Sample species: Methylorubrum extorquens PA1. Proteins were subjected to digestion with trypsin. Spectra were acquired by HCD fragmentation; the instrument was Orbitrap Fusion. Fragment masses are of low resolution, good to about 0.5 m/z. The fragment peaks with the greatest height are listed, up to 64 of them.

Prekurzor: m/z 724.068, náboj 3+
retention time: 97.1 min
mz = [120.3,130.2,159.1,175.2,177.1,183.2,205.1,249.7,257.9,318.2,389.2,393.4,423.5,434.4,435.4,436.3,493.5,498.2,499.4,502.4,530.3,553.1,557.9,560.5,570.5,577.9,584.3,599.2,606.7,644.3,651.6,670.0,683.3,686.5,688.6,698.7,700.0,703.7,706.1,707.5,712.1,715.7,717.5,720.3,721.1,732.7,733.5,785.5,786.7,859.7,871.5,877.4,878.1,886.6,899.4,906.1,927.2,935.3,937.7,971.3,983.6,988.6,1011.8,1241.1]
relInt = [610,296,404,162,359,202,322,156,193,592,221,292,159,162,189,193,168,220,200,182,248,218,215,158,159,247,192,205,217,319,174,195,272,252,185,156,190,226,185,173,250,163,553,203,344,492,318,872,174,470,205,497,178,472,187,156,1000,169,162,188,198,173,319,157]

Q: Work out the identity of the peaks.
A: 927.2 -> y16^2, 785.5 -> y7, 318.2 -> b3, 877.4 -> y15^2, 886.6 -> y8, 159.1 -> imm. W, 177.1 -> a2, 205.1 -> b2, 1011.8 -> b9, 393.4 -> y7^2, 686.5 -> b6, 530.3 -> b5, 389.2 -> y3, 983.6 -> y17^2, 688.6 -> y6, 502.4 -> y4, 786.7 -> y7 M+1

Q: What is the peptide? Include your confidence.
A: GFLVLRPIDWSTPADILEK [confident, 99%]